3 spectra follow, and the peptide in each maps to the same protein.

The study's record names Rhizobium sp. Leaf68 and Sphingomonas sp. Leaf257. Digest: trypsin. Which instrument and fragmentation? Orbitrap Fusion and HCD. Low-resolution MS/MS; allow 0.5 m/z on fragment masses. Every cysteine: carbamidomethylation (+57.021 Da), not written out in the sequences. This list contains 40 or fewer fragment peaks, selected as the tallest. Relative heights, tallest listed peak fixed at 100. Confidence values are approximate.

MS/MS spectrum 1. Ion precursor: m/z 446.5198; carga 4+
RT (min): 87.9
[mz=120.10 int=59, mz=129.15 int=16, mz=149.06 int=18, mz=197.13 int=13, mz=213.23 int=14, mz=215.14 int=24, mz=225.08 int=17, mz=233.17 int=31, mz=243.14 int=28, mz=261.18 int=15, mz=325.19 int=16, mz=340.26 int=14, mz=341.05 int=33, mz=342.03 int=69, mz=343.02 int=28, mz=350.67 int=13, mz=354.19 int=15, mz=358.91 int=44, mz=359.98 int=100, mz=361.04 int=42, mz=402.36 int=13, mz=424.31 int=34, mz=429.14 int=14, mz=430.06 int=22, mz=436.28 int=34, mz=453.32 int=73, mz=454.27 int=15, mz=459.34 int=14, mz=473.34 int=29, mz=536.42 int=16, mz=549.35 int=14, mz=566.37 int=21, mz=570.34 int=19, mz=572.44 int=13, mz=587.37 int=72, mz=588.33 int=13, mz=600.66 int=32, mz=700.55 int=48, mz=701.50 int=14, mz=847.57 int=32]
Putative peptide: KNPLLQEIFLNAVRK
Conf.: very strong, 99%
Annotated peaks: 120.10 is F immonium, 129.15 is y_1-18, 215.14 is a_2, 225.08 is b_2-18, 243.14 is b_2, 340.26 is b_3, 350.67 is y_6^2, 402.36 is y_3, 424.31 is y_7^2, 436.28 is b_4-17, 453.32 is b_4, 454.27 is b_4 iso1, 473.34 is y_4, 536.42 is y_9-18^2, 549.35 is b_5-17, 566.37 is b_5, 570.34 is y_5-17, 587.37 is y_5, 588.33 is y_5 iso1, 700.55 is y_6, 701.50 is y_6 iso1, 847.57 is y_7

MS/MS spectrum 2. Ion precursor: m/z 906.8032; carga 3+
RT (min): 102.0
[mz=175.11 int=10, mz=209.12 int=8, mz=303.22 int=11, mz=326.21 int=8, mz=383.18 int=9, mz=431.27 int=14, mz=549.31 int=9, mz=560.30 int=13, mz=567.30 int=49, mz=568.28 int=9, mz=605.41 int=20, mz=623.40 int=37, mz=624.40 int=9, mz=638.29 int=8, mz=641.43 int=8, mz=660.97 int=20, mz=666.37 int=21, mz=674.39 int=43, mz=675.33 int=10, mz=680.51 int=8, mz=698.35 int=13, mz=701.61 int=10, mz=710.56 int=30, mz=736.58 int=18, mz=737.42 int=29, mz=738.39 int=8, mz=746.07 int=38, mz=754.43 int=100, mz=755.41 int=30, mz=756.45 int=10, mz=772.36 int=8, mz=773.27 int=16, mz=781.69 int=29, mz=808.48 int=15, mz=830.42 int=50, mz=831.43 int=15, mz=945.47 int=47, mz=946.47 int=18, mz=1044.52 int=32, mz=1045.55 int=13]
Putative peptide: HAISTIMPSGPLDVAAIVDGVNEQQR
Conf.: very strong, 99%
Annotated peaks: 175.11 is y_1, 209.12 is b_2, 303.22 is y_2, 431.27 is y_3, 560.30 is y_4, 605.41 is b_6-18, 623.40 is b_6, 624.40 is b_6 iso1, 641.43 is y_12-18^2, 660.97 is b_13^2, 674.39 is y_5, 675.33 is y_5 iso1, 701.61 is b_14-18^2, 710.56 is b_14^2, 746.07 is b_15^2, 754.43 is b_7, 772.36 is b_16-18^2, 781.69 is b_16^2, 830.42 is y_7, 831.43 is y_7 iso1, 945.47 is y_8, 946.47 is y_8 iso1, 1044.52 is y_9, 1045.55 is y_9 iso1

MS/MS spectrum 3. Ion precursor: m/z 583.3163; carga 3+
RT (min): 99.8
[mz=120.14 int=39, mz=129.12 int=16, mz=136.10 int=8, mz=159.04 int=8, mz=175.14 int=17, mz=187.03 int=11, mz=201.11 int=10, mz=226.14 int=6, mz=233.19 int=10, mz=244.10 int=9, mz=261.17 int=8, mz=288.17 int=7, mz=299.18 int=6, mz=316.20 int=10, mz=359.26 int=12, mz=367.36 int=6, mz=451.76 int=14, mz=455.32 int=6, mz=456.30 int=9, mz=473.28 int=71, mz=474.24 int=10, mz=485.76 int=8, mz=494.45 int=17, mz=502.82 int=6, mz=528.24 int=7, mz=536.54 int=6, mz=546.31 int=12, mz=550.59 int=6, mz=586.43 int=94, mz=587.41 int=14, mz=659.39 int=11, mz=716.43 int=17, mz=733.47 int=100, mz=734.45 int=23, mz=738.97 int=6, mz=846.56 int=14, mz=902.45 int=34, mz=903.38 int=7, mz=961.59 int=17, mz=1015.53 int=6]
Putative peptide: ADKSGSLQDLFLNALR
Conf.: very strong, 99%
Annotated peaks: 120.14 is F immonium, 159.04 is a_2, 175.14 is y_1, 187.03 is b_2, 288.17 is y_2, 359.26 is y_3, 367.36 is y_6^2, 451.76 is b_9^2, 455.32 is y_4-18, 456.30 is y_4-17, 473.28 is y_4, 474.24 is y_4 iso1, 528.24 is b_6-18, 536.54 is y_9-18^2, 546.31 is b_6, 586.43 is y_5, 587.41 is y_5 iso1, 659.39 is b_7, 716.43 is y_6-17, 733.47 is y_6, 734.45 is y_6 iso1, 846.56 is y_7, 902.45 is b_9, 903.38 is b_9 iso1, 961.59 is y_8, 1015.53 is b_10

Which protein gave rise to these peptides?
RNA-binding protein Hfq (hfq, A0ABU5LL07, Sphingomonas sanguinis).

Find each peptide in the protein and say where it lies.
ADKSGSLQDLFLNALR (23-38), HAISTIMPSGPLDVAAIVDGVNEQQR (80-105), KNPLLQEIFLNAVRK (106-120).

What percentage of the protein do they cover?
They cover 57 of 184 residues (31%).